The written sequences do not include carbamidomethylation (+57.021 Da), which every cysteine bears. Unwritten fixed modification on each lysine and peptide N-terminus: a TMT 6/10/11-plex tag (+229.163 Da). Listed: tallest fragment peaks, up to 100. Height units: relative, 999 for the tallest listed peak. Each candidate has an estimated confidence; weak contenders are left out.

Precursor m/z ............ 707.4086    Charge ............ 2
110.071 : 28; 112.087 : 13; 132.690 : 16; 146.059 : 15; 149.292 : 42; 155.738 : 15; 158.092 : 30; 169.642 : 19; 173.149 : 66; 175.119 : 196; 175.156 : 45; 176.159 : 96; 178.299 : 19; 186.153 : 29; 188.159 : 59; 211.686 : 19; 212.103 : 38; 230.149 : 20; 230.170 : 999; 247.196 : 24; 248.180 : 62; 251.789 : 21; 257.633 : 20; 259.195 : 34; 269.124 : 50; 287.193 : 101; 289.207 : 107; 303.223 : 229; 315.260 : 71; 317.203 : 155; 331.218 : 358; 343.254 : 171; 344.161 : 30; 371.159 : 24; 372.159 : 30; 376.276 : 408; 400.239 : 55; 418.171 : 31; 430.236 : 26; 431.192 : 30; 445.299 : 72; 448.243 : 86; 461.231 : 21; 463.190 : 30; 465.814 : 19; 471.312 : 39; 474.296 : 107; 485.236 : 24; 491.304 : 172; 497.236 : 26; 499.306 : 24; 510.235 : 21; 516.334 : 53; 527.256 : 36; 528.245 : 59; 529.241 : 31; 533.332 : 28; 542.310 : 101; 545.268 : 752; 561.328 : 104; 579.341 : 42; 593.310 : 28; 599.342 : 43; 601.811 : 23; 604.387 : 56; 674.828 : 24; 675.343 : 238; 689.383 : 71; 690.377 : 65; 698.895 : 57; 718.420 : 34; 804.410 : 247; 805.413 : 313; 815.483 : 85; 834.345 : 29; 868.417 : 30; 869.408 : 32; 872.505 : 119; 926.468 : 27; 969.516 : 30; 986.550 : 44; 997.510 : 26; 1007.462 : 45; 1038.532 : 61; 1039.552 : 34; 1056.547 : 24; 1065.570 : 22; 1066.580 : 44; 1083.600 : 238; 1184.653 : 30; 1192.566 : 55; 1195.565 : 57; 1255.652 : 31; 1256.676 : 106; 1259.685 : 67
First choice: TPNGPNIDK
Confidence in the match: high, 99%
Close rivals: none
Elemental formula: C56[13C]8H106N14[15N]2O19; Calculated mass: 1412.8029 Da; Bonds covered: 7 of 8; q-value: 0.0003; Residues whose order the peaks leave open: P5-N6
Identified fragments: 230.170 [intact tag], 376.276 [y1], 331.218 [b1], 1083.600 [y8], 303.223 [a1], 491.304 [y2], 872.505 [y6], 542.310 [b3], 815.483 [y5], 1038.532 [b8], 698.895 [precursor-NH3 2+], 604.387 [y3], 269.124 [int. PNG], 986.550 [y7], 1066.580 [y8-NH3], 599.342 [b4], 969.516 [y7-NH3]

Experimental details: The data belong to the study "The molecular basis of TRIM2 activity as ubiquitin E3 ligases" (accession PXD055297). Species in the dataset: Homo sapiens and Mus musculus. The sample: method: TMT isobaric labelling, high pH reversed-phase fractionation, nanoLC-MS/MS DDA; fraction: fraction 11. Proteins were subjected to digestion with trypsin. Fragmentation was done with HCD.